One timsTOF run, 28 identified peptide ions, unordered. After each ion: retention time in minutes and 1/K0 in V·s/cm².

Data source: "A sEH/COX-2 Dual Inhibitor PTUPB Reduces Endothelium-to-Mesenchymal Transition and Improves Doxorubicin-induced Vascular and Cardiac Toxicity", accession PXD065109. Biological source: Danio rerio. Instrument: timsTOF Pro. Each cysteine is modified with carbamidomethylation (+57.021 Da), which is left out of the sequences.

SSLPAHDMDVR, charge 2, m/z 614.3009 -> 1/K0 0.882, RT 25.6 min
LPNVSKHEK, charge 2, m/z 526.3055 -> 1/K0 0.828, RT 18.2 min
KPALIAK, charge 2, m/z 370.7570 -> 1/K0 0.738, RT 20.3 min
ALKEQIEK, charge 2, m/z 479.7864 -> 1/K0 0.789, RT 20.0 min
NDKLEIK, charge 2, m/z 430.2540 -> 1/K0 0.746, RT 21.5 min
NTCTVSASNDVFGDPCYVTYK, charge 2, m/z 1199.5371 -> 1/K0 1.202, RT 55.7 min
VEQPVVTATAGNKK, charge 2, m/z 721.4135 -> 1/K0 1.014, RT 22.8 min
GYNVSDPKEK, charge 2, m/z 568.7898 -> 1/K0 0.884, RT 19.6 min
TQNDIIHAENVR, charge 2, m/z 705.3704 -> 1/K0 0.937, RT 26.3 min
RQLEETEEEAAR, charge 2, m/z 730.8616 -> 1/K0 0.968, RT 20.5 min
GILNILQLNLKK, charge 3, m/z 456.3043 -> 1/K0 0.755, RT 68.5 min
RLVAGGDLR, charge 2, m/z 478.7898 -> 1/K0 0.828, RT 23.7 min
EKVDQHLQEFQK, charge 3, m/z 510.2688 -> 1/K0 0.814, RT 24.6 min
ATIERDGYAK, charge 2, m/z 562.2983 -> 1/K0 0.864, RT 19.6 min
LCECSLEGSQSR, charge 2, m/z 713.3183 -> 1/K0 0.930, RT 24.0 min
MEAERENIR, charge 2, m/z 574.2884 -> 1/K0 0.859, RT 19.6 min
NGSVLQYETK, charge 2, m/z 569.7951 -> 1/K0 0.861, RT 27.1 min
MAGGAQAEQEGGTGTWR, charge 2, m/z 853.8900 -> 1/K0 1.005, RT 26.1 min
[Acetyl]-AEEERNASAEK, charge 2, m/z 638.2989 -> 1/K0 0.882, RT 18.4 min
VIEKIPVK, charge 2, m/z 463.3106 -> 1/K0 0.781, RT 26.2 min
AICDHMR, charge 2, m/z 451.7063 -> 1/K0 0.778, RT 19.4 min
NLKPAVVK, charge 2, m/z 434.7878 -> 1/K0 0.844, RT 22.1 min
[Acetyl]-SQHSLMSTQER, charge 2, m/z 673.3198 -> 1/K0 0.937, RT 24.6 min
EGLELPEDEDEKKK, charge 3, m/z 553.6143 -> 1/K0 0.776, RT 27.3 min
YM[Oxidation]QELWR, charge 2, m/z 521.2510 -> 1/K0 0.801, RT 32.0 min
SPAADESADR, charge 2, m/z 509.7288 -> 1/K0 0.778, RT 15.4 min
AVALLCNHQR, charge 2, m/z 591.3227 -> 1/K0 0.905, RT 25.3 min
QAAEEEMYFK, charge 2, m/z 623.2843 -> 1/K0 0.886, RT 31.8 min